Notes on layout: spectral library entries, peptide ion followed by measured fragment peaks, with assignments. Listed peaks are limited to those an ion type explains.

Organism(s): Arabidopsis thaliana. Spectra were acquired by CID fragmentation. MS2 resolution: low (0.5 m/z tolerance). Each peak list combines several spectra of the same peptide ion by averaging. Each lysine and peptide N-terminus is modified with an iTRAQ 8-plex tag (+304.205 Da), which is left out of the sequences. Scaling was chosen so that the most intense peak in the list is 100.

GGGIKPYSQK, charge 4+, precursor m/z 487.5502
419.32/1.9 (b_2)
451.37/16.5 (y_1)
454.00/8.8 (y_6^3)
455.01/19.1 (y_5-H2O^2)
463.98/65.9 (y_5^2)
476.37/6.7 (b_3)
511.35/100.0 (b_5^2)
579.62/9.4 (y_2)
580.58/2.7 (y_2 13C)
589.51/3.3 (b_4)
641.71/9.2 (b_7^2)
666.48/4.4 (y_3)
926.66/3.9 (y_5)
Confidence: confident

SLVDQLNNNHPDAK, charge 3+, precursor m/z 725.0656
392.38/16.9 (b_1)
436.29/16.9 (y_5^2)
451.28/39.4 (y_1)
487.30/17.6 (b_2-H2O)
505.34/18.7 (b_2)
522.37/100.0 (y_2)
523.34/16.6 (y_2 13C)
550.50/14.4 (y_7^2)
576.41/16.3 (a_3)
604.39/49.3 (b_3)
607.44/17.1 (y_8^2)
637.40/17.9 (y_3)
663.92/21.3 (y_9^2)
701.43/28.6 (b_4-H2O)
702.38/16.9 (b_4-H2O 13C)
711.63/83.9 (b_10-H2O^2)
734.44/72.6 (y_4)
735.40/18.7 (y_4 13C)
785.62/27.7 (y_11^2)
834.90/16.3 (y_12^2)
847.44/26.9 (b_5)
862.07/29.4 (b_13^2)
871.57/20.7 (y_5)
891.61/34.4 (y_13^2)
960.43/26.6 (b_6)
961.47/16.4 (b_6 13C)
1074.54/13.8 (b_7)
1188.76/15.7 (b_8)
1302.71/36.4 (b_9)
1303.74/22.5 (b_9 13C)
1439.60/13.7 (b_10)
Confidence: confident